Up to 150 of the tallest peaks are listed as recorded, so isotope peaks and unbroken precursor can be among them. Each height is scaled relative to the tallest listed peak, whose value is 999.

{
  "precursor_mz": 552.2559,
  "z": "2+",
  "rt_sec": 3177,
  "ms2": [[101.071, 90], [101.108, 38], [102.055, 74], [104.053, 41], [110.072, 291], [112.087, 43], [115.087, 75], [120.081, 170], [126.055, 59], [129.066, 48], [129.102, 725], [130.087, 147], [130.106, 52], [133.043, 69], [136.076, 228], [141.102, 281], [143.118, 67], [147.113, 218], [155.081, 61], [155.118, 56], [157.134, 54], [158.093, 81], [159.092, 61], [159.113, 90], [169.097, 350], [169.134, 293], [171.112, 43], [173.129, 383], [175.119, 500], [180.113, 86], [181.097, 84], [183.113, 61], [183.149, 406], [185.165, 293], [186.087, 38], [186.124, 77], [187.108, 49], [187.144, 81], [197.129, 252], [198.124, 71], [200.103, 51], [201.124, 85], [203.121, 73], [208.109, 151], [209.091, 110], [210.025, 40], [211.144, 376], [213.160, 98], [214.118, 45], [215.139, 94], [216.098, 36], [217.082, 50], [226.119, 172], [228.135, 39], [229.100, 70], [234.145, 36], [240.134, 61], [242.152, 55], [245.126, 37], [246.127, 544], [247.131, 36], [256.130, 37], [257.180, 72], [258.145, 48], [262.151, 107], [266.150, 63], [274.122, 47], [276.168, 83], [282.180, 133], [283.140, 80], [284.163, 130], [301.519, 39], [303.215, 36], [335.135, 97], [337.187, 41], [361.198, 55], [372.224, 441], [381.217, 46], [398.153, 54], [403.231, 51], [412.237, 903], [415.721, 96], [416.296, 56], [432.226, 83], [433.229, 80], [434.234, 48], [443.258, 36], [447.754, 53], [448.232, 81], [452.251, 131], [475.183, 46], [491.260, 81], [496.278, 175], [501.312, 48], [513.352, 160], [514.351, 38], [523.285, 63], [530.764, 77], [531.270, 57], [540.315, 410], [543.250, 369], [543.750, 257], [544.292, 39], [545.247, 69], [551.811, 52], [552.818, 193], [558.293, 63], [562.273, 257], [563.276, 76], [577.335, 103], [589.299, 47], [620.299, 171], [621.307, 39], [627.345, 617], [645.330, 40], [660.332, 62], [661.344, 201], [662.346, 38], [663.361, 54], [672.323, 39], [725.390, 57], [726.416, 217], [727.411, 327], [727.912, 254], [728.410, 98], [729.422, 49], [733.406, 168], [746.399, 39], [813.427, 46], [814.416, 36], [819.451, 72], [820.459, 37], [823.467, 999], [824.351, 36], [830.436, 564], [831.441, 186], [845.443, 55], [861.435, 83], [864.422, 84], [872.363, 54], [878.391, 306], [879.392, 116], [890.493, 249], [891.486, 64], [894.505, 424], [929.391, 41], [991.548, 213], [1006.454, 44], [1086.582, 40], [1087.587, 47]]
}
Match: QPGC(cam)VNWSR
Confidence: 0.99
Could also be: none found
Elemental formula: C46H70N16O14S
Precursor mass error: -0.5 ppm
Backbone bonds with an ion: 7 of 8
From protein: Calponin-homology (CH) domain-containing protein (DPMN_006175, A0A9D4RUM4)
Residues: 31-39
Observed mass: 1102.497 Da
Fragment assignments: 175.119 y1 +R, 262.151 y2 +S, 448.232 y3 +W, 562.273 y4 +N, 661.344 y5 +V, 878.391 y7 +GC(cam), 226.119 b2 +QP, 283.140 b3 +G, 929.391 b8, 158.093 y1-NH3, 245.126 y2-NH3, 545.247 y4-NH3, 208.109 b2-H2O, 209.091 b2-NH3, 824.351 b7-H2O, 101.071 a1, 198.124 a2, 543.250 prec-H2O++, 112.087 R-NH3 immonium, 133.043 C(cam) immonium, 159.092 W immonium, 543.750 prec-H2O++ isotope, 563.276 y4 isotope, 662.346 y5 isotope, 879.392 y7 isotope

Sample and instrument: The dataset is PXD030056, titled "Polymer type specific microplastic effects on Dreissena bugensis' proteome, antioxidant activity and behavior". This one is from Dreissena rostriformis bugensis. Sample details: material: digestive gland. The proteins underwent trypsin digestion. Recorded on Q Exactive HF-X.